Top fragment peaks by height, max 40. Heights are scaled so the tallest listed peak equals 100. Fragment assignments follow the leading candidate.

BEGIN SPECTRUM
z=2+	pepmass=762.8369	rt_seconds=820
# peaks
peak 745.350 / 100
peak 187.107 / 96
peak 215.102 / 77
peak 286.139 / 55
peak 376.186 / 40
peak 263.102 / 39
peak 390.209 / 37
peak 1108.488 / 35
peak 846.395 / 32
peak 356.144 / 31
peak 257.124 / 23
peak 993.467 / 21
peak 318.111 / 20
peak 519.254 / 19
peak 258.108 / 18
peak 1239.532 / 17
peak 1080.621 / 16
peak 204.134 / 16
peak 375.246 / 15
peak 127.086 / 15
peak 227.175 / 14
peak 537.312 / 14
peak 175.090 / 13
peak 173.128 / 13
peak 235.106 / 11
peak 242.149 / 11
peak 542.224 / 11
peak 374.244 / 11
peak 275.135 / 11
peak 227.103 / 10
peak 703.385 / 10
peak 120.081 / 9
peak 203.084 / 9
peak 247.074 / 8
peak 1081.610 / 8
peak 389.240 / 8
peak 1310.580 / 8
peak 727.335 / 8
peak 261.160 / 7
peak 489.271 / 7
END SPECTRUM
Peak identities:
  120.081 F immonium
  175.090 internal AM-CO
  187.107 a2
  203.084 internal AM
  204.134 y2
  215.102 b2
  227.103 internal PE
  235.106 internal DF-CO
  247.074 internal MD
  263.102 internal DF
  286.139 b3
  318.111 internal AMD
  356.144 internal PEE
  390.209 y3
  519.254 y4
  542.224 internal PEEW
  727.335 y6-H2O
  745.350 y6
  846.395 y7
  993.467 y8
  1108.488 y9
  1239.532 y10
  1310.580 y11
Top hit: DVAMDFTPEEWGK [secure]
Mods: none | Molecular formula: C68H97N15O23S | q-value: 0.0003 | Precursor neutral mass: 1523.659 Da

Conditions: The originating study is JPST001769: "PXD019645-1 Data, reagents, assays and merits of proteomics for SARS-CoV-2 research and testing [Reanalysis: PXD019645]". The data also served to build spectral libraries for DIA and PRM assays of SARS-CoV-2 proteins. Digestion protease: trypsin. MS instrument: Orbitrap Fusion Lumos.